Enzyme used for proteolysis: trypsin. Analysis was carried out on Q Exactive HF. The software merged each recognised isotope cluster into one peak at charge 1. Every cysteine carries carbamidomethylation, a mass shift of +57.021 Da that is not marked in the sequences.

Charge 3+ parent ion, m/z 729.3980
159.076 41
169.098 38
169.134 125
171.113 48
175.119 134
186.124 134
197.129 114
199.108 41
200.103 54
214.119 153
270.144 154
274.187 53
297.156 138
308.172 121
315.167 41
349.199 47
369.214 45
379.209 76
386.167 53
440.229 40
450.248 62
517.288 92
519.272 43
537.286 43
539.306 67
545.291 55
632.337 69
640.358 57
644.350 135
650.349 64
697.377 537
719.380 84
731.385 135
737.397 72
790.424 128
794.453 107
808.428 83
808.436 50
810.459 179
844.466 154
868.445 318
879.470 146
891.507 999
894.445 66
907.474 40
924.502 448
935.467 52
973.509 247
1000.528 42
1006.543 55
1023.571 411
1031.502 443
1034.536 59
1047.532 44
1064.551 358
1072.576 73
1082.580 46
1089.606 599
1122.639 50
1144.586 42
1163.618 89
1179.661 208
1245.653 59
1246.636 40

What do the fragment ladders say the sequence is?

Precursor m/z 729.3980, charge 3+, neutral mass 2185.172 Da.

Start at 19.018 (water plus a proton) and follow the y series from the C-terminus:
y1 175.119: +156.101 = R
y2 274.187: +99.068 = V
y ion 539.306: +265.119 = possibly H + Q
y ion 640.358: +101.052 = T
y ion 697.377: +57.019 = G
y ion 810.459: +113.082 = L/I
y ion 924.502: +114.043 = N
y ion 1023.571: +99.069 = V
y ion 1122.639: +99.068 = V
y ion 1179.661: +57.022 = G
Gap from the last y ion to MH+: 1006.52 = a stretch that the mass alone does not identify

Reading the b ions from the N-terminus, with a proton (1.007) as the start:
b2 171.113: +170.106 = possibly A + V, or G + L/I
b3 308.172: +137.059 = H
b4 379.209: +71.037 = A
b5 450.248: +71.039 = A
b ion 737.397: +287.149 = possibly M + R
b ion 808.428: +71.031 = A
b ion 879.470: +71.042 = A
b ion 1064.551: +185.081 = possibly A + N, or G + Q
b ion 1163.618: +99.067 = V

Between the cleavages of b 879.470 and y 1179.661, by the precursor mass: 128.06 = Q

Result: [170.106 Da]HAA[287.149 Da]AAQGVVNLGT[265.119 Da]VR, incomplete where a mass is shown. Read L as L or I.

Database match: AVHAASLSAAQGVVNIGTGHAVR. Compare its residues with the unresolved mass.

AV accounts for the 170.106 gap (calc. 170.106).
SLS accounts for the 287.149 gap (calc. 287.148).
GHA accounts for the 265.119 gap (calc. 265.117).
Calculated mass 2185.172 Da; observed 2185.172 Da.

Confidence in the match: 0.99
Interpreted peaks:
697.38 y7
924.50 y9
1023.57 y10
1064.55 b12
1179.66 y12
810.46 y8
214.12 VN internal
879.47 b10
186.12 VN-CO internal
175.12 y1
790.42 b9-H2O
308.17 b3
1163.62 b13
719.38 b8-H2O
808.43 b9
379.21 b4
737.40 b8
539.31 y5
450.25 b5
1245.65 b14-NH3
640.36 y6
1006.54 b22^2+
200.10 AQ internal
274.19 y2
1122.64 y11
171.11 b2
1047.53 b12-NH3
519.27 b6-H2O
159.08 AS internal
907.47 y9-NH3